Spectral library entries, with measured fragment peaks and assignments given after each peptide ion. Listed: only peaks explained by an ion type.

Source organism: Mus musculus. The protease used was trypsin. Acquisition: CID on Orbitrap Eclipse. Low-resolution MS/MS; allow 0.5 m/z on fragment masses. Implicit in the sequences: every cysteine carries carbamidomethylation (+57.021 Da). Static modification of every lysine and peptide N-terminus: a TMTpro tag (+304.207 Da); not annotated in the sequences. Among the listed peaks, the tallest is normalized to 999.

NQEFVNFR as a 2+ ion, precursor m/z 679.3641
305.2=92 y2-NH3
419.3=280 b1
420.2=73 b1 13C
547.5=172 b2
658.5=191 b3-H2O
670.6=999 p-H2O^2
811.5=128 y6
823.4=264 b4
922.4=387 b5 or y7-NH3
939.5=323 y7
940.5=74 y7 13C
1036.5=370 b6
1183.7=211 b7
Reliability: 98%

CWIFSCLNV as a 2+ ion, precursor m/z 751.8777
345.1=88 y3
592.3=250 y5
623.4=88 a2
739.4=294 y6
740.3=180 y6 13C
743.1=157 p-H2O^2
764.4=507 b3
852.6=153 y7
911.6=999 b4
998.5=331 b5
1158.6=239 b6
1271.6=539 b7
Reliability: 99%

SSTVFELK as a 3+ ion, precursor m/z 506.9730
282.7=47 y2^2
413.9=190 b5^2
420.9=144 y4^2
451.5=999 y1 or a2
478.4=800 b6^2
534.9=901 b7^2
564.6=341 y7^2
580.4=28 b3
679.4=254 b4
693.4=68 y3
694.4=13 y3 13C
826.4=74 b5
827.4=18 b5 13C
955.5=172 b6
956.5=46 b6 13C
Reliability: 99%

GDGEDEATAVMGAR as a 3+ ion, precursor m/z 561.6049
246.1=90 y2
303.2=526 y3
353.2=47 y7^2
434.4=439 y4
444.3=47 y9-H2O^2
490.2=180 b7^2
533.4=579 y5
540.7=587 b8^2
555.8=76 p-H2O^3
575.7=112 b9^2 or y11^2
604.3=277 y6
605.3=113 y6 13C
625.3=617 b10^2
663.5=253 b4
691.2=999 b11^2
705.4=201 y7
719.2=101 b12^2
776.5=92 y8
778.3=202 b5
779.3=84 b5 13C
907.5=143 b6
908.5=61 b6 13C
978.5=61 b7
Reliability: 99%